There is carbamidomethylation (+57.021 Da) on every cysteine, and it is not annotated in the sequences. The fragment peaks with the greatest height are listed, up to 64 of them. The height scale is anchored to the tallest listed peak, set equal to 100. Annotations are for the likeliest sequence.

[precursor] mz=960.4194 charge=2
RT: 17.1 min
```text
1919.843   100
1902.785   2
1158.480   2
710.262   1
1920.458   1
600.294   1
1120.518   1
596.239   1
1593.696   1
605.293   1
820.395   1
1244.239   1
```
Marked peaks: {"y13": 1593.70, "prec": 1919.84}
Proposed peptide: YYESEDYISHTDNKR 60%
Precursor neutral mass: 1918.824 Da

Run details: Derived from Flavobacterium johnsoniae. Digestion enzyme: trypsin. Mass spectrometer used: timsTOF Pro.